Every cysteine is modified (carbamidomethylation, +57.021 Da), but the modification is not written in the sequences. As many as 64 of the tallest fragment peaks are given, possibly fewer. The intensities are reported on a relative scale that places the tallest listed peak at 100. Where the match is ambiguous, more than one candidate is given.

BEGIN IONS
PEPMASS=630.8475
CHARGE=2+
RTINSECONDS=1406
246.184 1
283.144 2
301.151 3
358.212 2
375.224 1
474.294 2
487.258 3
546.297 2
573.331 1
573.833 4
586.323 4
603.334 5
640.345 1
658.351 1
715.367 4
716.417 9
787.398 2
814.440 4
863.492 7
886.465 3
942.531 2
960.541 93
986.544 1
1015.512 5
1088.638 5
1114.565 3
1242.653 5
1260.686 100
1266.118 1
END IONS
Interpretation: DGKPFIEVEVK [high]
Modified residues: none
Molecular formula: C58H93N13O18
Theoretical neutral mass: 1259.6762 Da
Error: +3.4 ppm
Cleavages seen: 10 of 10
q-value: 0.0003
Source protein: Luminal-binding protein (L914_04062, W2LNS6)
Residues: 124-134
Precursor neutral mass: 1259.680 Da
Order taken from the database: none
Peak assignments:
m/z 1260.686: parent
m/z 960.541: y8
m/z 716.417: y6
m/z 863.492: y7
m/z 1015.512: b9
m/z 603.334: y5
m/z 1088.638: y9
m/z 715.367: internal PFIEVE
m/z 586.323: internal PFIEV
m/z 886.465: b8
m/z 1114.565: b10
m/z 487.258: internal PFIE
m/z 301.151: b3
m/z 283.144: b3-H2O
m/z 787.398: b7
m/z 942.531: y8-H2O
m/z 358.212: internal PFI
m/z 474.294: y4
m/z 375.224: y3
m/z 573.331: y10++
m/z 658.351: b6
m/z 640.345: b6-H2O
m/z 246.184: y2

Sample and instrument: Species of origin: Phytophthora nicotianae. Experimental condition: material: zoospore cell body membrane fraction; time: zoospore stage; medium: V8 liquid medium, then 2% water agar for 7 days, zoospores released in water; extract: membrane-enriched (Mem-PER), SDS-PAGE gel band in-gel tryptic digest. Protein digestion was performed with trypsin. Mass spectrometer: timsTOF Pro.